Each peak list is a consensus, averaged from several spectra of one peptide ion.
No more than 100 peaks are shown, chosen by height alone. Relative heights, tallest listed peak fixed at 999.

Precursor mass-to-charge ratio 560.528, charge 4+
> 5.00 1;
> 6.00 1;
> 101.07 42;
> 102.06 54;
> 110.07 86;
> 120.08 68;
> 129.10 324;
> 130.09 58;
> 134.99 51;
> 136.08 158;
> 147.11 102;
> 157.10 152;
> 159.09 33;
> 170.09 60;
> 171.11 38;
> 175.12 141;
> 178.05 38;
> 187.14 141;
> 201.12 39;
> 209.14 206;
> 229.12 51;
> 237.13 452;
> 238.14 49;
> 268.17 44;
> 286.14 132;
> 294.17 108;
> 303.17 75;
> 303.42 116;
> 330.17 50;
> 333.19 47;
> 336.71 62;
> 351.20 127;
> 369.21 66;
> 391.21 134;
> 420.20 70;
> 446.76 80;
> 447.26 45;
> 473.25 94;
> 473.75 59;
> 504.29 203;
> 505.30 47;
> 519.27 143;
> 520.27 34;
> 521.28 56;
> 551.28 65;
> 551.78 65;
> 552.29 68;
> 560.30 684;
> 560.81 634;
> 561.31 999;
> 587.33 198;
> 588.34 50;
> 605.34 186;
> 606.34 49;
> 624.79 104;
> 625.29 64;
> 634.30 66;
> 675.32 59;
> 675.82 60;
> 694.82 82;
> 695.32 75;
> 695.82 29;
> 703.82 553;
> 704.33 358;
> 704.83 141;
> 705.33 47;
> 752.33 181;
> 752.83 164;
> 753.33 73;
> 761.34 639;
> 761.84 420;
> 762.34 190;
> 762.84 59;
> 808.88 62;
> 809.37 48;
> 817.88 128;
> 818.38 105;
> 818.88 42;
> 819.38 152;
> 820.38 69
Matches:
- HVPGITLDGTGRTN[Deamidated]GQDVNMR (confidence 0.99)
Modifications: deamidation on N14
Molecular formula: C91H151N31O33S
Share of listed intensity explained: 60%
Backbone bonds with an ion: 13 of 20
Residues whose order the peaks leave open: H1-V2, P3-G4, G11-N14, G15-Q16, N19-M20
Fragment ions: y1 +R 175.12, y3 +NM 420.20, y4 +V 519.27, y5 +D 634.30, y7 +GQ 819.38, y11^2 624.79, y12^2 +T 675.32, y13^2 +G 703.82, y14^2 +D 761.34, y15^2 +L 817.88, b2 +HV 237.13, b4 +PG 391.21, b5 +I 504.29, b6 +T 605.34, b6^2 303.17, y13-H2O^2 694.82, y14-H2O^2 752.33, y15-H2O^2 808.88, b6-H2O 587.33, b6-H2O^2 294.17, a2 209.14, internal GI 171.11, internal LD-CO 201.12, internal LD 229.12, internal PGI 268.17, internal LDG 286.14, internal TLD 330.17, internal PGIT 369.21, imm(Q) 101.07, imm(H) 110.07, b2 13C 238.14, b5 13C 505.30, y4 13C 520.27, b6-H2O 13C 588.34, b6 13C 606.34, y11^2 13C 625.29, y12^2 13C 675.82, y13-H2O^2 13C 695.32, y13-H2O^2 13C2 695.82, y13^2 13C 704.33, y13^2 13C2 704.83, y13^2 13C3 705.33, y14-H2O^2 13C 752.83, y14-H2O^2 13C2 753.33, y14^2 13C 761.84, y14^2 13C2 762.34, y14^2 13C3 762.84, y15-H2O^2 13C 809.37, y15^2 13C 818.38, y15^2 13C2 818.88, y7 13C 820.38

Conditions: The sample comes from Escherichia coli. Fragmented by HCD.